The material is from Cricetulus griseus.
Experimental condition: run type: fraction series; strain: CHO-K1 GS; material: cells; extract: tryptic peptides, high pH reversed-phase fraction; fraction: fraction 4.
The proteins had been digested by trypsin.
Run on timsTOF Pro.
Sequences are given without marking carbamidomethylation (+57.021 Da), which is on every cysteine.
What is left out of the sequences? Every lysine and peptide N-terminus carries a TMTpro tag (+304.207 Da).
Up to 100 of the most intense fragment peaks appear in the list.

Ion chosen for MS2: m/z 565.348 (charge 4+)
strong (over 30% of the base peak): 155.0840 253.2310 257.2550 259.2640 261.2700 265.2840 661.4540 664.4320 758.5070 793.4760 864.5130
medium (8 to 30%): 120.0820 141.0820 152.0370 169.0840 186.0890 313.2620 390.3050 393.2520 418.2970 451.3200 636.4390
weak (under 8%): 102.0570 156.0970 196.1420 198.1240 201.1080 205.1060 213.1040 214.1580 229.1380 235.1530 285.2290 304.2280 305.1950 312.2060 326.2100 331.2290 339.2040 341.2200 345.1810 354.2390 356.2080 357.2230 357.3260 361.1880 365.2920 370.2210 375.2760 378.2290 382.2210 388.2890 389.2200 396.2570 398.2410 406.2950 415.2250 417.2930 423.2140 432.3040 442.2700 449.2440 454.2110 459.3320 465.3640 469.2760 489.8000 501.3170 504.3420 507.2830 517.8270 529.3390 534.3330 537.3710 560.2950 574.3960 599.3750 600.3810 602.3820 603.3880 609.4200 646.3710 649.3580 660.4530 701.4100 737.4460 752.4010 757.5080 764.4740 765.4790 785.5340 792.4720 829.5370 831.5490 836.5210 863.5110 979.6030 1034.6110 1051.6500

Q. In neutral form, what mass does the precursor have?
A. A neutral mass of 2257.363 Da follows from (m/z − 1.00728) × 4.

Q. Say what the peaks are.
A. 120.0820 imm. F | 331.2290 y(3)++ | 339.2040 int(IGPA) | 390.3050 a(1) | 418.2970 b(1) | 451.3200 y(1) | 537.3710 a(2) | 636.4390 a(3) | 661.4540 y(3) | 664.4320 b(3) | 758.5070 y(4) | 765.4790 a(4) | 793.4760 b(4) | 829.5370 y(5) | 836.5210 a(5) | 864.5130 b(5) | 1034.6110 b(7)

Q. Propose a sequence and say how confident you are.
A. LFVEALGQIGPAPPLK (0.99)

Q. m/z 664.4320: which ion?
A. m/z 664.4320 is identified as b(3), representing the first 3 residues (LFV), charge 1+.

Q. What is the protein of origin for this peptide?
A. Multifunctional protein CAD (Cad, A0A9J7GDP4), residues 1435 to 1450; number of other genes with the same peptide: 1.